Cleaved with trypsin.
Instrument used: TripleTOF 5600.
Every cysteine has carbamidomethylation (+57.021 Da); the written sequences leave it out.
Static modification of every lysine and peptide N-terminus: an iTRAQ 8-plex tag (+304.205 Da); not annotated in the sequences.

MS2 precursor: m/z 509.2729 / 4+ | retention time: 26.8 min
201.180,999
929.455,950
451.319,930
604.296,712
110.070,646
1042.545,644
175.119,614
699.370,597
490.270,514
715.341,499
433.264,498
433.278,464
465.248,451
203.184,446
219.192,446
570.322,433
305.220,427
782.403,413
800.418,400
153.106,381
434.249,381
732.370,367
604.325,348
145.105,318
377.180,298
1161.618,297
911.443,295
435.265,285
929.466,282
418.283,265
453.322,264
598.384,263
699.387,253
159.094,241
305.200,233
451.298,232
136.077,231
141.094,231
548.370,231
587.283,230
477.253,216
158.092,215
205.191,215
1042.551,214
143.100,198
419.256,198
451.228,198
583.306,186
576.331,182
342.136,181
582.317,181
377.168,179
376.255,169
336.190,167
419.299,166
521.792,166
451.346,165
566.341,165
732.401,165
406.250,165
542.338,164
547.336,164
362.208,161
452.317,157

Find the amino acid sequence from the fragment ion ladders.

Precursor record: m/z 509.2729 | charge 4+ | neutral mass 2033.062 Da.

y series, read from the C-terminus, starting from water plus a proton (19.018):
y1 175.119: +156.101 = R
y3 377.180: +202.061 = perhaps A + M, or D + S (order unknown)
y4 490.270: +113.090 = L/I
y5 604.296: +114.026 = N
y6 732.370: +128.074 = Q
Intact peptide (MH+) less the final y ion: 1301.70 = a gap, not read here

The b ions, taken from the N-terminus, build up from a proton (1.007):
b1 433.278: +432.271 = Q with the terminal +304.21
b2 570.322: +137.044 = H
b3 699.370: +129.048 = E
b4 800.418: +101.048 = T
b5 929.466: +129.048 = E
b6 1042.545: +113.079 = L/I

b 1042.545 plus y 732.370 differs from the neutral mass plus two protons by 260.16 = perhaps F + L/I (order unknown)

Result: QHETEL(260.16 Da)QNL(202.061 Da)R, incomplete where a mass is shown. L is written for L/I.

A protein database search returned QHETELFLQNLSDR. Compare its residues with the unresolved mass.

FL weighs 260.152, for the gap of 260.16.
SD weighs 202.059, for the gap of 202.061.
Calculated mass 2033.048 Da; observed 2033.062 Da.

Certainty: very likely
Assignments: 175.119 y1+, 377.180 y3+, 490.270 y4+, 604.296 y5+, 732.370 y6+, 433.278 b1+, 570.322 b2+, 699.370 b3+, 800.418 b4+, 929.466 b5+, 1042.545 b6+, 158.092 y1-NH3+, 587.283 y5-NH3+, 715.341 y6-NH3+, 782.403 b4-H2O+, 911.443 b5-H2O+, 542.338 a2+, 110.070 immonium H